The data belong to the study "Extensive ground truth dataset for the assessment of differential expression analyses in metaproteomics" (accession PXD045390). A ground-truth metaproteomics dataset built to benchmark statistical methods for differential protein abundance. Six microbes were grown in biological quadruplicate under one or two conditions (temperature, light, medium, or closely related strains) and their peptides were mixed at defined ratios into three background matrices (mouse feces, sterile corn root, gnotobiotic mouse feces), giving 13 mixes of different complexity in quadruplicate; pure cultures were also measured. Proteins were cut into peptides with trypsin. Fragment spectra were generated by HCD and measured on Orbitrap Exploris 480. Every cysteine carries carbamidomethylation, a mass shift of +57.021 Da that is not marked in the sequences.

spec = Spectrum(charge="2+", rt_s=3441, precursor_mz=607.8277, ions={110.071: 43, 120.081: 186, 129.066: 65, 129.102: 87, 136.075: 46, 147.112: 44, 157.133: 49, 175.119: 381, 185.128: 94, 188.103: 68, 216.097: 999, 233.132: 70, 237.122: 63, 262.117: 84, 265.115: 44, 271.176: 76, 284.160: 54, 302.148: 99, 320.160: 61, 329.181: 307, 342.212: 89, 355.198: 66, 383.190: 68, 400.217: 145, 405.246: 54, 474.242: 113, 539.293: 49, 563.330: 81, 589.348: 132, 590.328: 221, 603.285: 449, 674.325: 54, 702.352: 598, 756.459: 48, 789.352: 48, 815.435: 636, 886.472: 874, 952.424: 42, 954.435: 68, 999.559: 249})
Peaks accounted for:
175.119	y1 +R
474.242	y4 +NNA
603.285	y5 +E
302.148	y5++
702.352	y6 +V
815.435	y7 +L
886.472	y8 +A
999.559	y9 +I
216.097	b2 +TN
329.181	b3 +I
400.217	b4 +A
383.190	b4-NH3
188.103	a2
157.133	int IA-CO
185.128	int IA
Candidate: TNIALVENNAR (high, 99%)
Modified residues: none | Chemical formula: C50H87N17O18 | Backbone bonds with an ion: 7 of 10 | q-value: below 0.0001 | Measured neutral mass: 1213.641 Da | Residues whose order the peaks leave open: T1-N2, N8-A10